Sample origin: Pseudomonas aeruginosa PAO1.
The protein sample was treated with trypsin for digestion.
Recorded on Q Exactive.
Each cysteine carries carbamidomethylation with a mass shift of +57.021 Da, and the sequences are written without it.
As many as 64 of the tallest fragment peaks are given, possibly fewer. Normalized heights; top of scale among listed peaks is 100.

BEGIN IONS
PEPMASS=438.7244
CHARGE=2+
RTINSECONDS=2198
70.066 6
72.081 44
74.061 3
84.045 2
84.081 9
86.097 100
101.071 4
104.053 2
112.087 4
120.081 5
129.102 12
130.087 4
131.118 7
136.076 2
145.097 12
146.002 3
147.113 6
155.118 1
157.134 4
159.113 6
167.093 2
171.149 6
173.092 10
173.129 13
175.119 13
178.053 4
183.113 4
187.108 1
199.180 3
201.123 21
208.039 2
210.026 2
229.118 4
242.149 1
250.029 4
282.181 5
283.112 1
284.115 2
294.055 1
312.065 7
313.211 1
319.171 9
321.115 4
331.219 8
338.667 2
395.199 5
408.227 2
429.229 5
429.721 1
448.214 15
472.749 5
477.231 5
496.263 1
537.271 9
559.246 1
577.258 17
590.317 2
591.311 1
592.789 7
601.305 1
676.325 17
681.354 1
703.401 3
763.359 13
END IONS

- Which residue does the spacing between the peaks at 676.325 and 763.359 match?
  Here the gap is 87.034, a match for serine (S) with its residue mass of 87.032.

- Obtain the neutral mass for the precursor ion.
  (m/z − 1.00728) × 2 = 875.434 Da.

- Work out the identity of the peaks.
  175.12 y1 +R, 319.17 y3 +GS, 448.21 y4 +E, 577.26 y5 +E, 676.33 y6 +V, 338.67 y6++, 763.36 y7 +S, 201.12 b2 +LS, 559.25 y5-H2O, 183.11 b2-H2O, 282.18 b3-H2O, 173.13 a2, 429.72 precursor-H2O++, 159.11 int. SV-CO, 187.11 int. SV, 229.12 int. VE, 72.08 immonium V, 84.05 immonium E-H2O, 86.10 immonium L/I, 112.09 immonium R-NH3

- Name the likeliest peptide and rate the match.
  LSVEEGSR
ID confidence: 99%
Competing matches: none close